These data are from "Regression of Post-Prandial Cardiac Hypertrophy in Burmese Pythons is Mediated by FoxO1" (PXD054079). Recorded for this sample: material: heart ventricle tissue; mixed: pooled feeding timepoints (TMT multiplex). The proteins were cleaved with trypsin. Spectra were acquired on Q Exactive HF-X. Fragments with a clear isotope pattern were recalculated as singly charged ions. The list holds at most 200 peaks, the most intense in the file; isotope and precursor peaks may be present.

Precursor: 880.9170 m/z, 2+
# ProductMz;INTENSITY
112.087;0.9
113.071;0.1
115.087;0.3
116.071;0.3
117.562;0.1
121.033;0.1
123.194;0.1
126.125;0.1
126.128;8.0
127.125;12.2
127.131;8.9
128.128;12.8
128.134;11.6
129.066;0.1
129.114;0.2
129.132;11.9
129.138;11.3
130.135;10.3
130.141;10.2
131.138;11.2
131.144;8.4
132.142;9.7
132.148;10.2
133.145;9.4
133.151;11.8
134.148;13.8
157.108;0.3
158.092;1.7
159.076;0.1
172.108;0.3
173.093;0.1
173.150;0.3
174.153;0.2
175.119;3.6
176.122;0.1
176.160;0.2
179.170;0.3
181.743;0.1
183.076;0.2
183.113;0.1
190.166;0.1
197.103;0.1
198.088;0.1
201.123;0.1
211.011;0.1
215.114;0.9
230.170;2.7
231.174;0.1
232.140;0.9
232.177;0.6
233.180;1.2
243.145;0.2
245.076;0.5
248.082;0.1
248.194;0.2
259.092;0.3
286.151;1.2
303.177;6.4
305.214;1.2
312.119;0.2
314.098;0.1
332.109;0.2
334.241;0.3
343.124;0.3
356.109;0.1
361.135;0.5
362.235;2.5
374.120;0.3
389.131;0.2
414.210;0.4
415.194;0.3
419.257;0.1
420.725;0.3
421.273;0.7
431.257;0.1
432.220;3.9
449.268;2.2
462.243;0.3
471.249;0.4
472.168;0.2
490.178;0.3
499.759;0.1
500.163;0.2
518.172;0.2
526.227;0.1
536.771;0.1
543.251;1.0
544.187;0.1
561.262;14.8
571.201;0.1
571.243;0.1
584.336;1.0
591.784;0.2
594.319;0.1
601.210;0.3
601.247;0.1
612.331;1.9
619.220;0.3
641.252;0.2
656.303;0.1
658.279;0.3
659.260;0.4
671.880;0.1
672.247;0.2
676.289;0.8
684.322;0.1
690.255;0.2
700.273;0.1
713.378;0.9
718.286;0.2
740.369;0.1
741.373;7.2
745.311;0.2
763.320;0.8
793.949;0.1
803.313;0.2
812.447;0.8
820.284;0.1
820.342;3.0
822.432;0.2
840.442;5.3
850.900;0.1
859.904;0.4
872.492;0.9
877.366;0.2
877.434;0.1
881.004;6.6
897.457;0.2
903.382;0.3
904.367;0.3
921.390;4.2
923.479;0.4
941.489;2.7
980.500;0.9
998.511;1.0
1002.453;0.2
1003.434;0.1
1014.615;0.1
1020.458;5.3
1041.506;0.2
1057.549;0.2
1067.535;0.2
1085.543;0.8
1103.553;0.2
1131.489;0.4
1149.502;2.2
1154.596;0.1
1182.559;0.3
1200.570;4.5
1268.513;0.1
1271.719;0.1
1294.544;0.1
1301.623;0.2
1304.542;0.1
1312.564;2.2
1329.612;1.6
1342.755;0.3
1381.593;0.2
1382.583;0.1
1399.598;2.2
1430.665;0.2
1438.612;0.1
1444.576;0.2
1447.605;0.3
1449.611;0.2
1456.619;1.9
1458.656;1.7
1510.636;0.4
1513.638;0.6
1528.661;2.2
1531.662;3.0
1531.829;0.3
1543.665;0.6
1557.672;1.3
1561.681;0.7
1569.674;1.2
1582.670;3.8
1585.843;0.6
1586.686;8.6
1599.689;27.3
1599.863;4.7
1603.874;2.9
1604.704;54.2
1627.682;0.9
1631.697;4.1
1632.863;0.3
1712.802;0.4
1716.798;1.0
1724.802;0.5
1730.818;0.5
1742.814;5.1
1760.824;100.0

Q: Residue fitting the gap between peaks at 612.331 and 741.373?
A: With a residue mass of 129.043, glutamate (E) matches the gap of 129.042.

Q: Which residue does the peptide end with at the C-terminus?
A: Arginine (R)

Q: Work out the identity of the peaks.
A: 112.09 immonium R-NH3, 126.13 reporter ion, 126.13 reporter ion, 127.13 reporter ion, 127.13 reporter ion, 128.13 reporter ion, 128.13 reporter ion, 129.11 immonium R, 129.13 reporter ion, 129.14 reporter ion, 130.14 reporter ion, 130.14 reporter ion, 131.14 reporter ion, 131.14 reporter ion, 132.14 reporter ion, 132.15 reporter ion, 133.15 reporter ion, 133.15 reporter ion, 134.15 reporter ion, 157.11 y1-H2O, 158.09 y1-NH3, 175.12 y1, 176.12 y1+i, 215.11 y2-NH3, 232.14 y2, 286.15 y3-NH3, 303.18 y3, 305.21 whole tag, 314.10 SDE-H2O internal, 332.11 SDE internal, 334.24 a1, 356.11 DEE-H2O internal, 361.14 TGSD internal, 362.24 b1, 374.12 DEE internal, 389.13 GSDE internal, 414.21 y4-H2O, 415.19 y4-NH3, 421.27 a2, 431.26 b2-H2O, 432.22 y4, 449.27 b2, 543.25 y5-H2O, 561.26 y5, 584.34 a3, 594.32 b3-H2O, 612.33 b3, 658.28 y6-H2O, 659.26 y6-NH3, 676.29 y6, 713.38 a4, 741.37 b4, 745.31 y7-H2O, 763.32 y7, 803.31 y8-NH3, 812.45 a5, 820.34 y8, 822.43 b5-H2O, 840.44 b5, 903.38 y9-H2O, 904.37 y9-NH3, 921.39 y9, 923.48 b6-H2O, 941.49 b6, 980.50 b7-H2O, 998.51 b7, 1002.45 y10-H2O, 1003.43 y10-NH3, 1020.46 y10, 1057.55 a8, 1067.54 b8-H2O, 1085.54 b8, 1131.49 y11-H2O, 1149.50 y11, 1182.56 b9-H2O, 1200.57 b9, 1294.54 y12-H2O, 1301.62 a10, 1312.56 y12, 1329.61 b10, 1381.59 y13-H2O, 1399.60 y13, 1430.67 a11, 1458.66 b11, 1760.82 parent

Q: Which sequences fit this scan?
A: (tmtpro)-GSYEVTGSDEEAGR
Estimated confidence: confident
Alternatives: none in contention

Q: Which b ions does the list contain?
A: b1, b2, b3, b4, b5, b6, b7, b8, b9, b10 and b11.

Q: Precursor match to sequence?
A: The calculated value is m/z 880.9165, and the resulting error is +0.5 ppm.